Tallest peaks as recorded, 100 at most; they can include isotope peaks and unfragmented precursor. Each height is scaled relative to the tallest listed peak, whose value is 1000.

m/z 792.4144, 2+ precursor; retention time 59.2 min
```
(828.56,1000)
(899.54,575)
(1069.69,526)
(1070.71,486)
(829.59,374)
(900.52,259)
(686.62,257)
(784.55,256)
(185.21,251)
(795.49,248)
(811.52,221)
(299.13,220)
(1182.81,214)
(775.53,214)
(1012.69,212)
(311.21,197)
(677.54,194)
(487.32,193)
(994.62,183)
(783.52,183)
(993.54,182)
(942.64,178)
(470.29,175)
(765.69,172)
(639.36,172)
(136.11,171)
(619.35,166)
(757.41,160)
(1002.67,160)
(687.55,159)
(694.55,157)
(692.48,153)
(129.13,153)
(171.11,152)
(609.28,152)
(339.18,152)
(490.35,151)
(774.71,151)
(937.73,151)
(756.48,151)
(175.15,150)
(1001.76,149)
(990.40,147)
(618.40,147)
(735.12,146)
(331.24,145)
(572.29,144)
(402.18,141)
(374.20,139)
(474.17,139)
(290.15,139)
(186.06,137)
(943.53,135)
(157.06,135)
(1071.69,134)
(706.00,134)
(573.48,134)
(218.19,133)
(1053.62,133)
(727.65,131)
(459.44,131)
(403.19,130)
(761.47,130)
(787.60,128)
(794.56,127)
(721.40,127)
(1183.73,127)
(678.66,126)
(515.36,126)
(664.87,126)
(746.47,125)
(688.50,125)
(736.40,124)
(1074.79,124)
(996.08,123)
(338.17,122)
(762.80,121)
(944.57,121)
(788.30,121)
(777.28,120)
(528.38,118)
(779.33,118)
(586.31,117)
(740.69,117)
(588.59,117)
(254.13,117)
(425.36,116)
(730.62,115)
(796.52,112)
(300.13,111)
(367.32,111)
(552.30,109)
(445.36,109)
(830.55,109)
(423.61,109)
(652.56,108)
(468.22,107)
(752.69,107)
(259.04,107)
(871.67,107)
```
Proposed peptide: LAGC[+57.0215]IGLAPLQNDNK 99%
Modified residues: carbamidomethylation on C4; Formula: C67H114N20O22S; Monoisotopic mass: 1582.8137 Da; Mass error: +0.3 ppm; Share of listed intensity explained: 28%; Taxon: Toxoplasma gondii
Peak annotations: y7 (828.56), y8 (899.54), y10 (1069.69), y7 13C (829.59), y8 13C (900.52), b2 (185.21), y7-NH3 (811.52), y11 (1182.81), y9 (1012.69), y9-H2O (994.62), prec-H2O²⁺ (783.52), y4 (490.35), b8 (756.48), y5 (618.40), y11 13C (1183.73), b5 (515.36)

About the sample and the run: Material from Toxoplasma gondii was analysed. Proteolytic enzyme: trypsin. Run on Orbitrap Eclipse. The fragment scans are low resolution (about ±0.5 m/z).